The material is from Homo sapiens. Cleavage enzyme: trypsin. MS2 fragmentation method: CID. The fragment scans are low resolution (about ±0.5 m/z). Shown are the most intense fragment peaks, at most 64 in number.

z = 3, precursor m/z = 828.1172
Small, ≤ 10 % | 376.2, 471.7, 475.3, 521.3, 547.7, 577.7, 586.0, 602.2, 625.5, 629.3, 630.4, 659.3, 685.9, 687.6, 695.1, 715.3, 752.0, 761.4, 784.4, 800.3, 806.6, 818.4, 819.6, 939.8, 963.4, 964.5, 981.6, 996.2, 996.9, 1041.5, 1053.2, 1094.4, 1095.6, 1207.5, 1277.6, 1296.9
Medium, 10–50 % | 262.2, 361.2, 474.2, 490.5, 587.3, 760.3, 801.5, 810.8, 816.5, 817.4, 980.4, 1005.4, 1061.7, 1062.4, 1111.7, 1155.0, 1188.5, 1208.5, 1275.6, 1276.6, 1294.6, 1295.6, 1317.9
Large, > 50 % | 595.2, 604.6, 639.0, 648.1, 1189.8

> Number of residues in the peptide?
Residues: 20.

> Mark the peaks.
262.2 → y(2) +SR
361.2 → y(3) +V
474.2 → y(4) +L
587.3 → y(5) +L
715.3 → y(6) +Q
816.5 → y(7) +T
1188.5 → y(10) +PQF
595.2 → y(10)(2+)
1275.6 → y(11) +S
695.1 → y(12)(2+) +L
752.0 → y(13)(2+) +N
629.3 → b(4)
980.4 → b(7) +MGY
1094.4 → b(8) +N
1207.5 → b(9) +L
604.6 → b(9)(2+)
1294.6 → b(10) +S
648.1 → b(10)(2+)
1005.4 → b(16)(2+)
1061.7 → b(17)(2+) +L
1155.0 → b(19)(2+) +VS
685.9 → y(12)-H2O(2+)
800.3 → b(6)-NH3
1276.6 → b(10)-H2O
760.3 → b(5) or b(12)(2+)
475.3 → y(4) isotope

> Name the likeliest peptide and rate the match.
[+229.1629]-ALSQMGYNLSPQFTQLLVSR (99%)

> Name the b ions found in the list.
b4, b7, b8, b9, b10, b16, b17 and b19.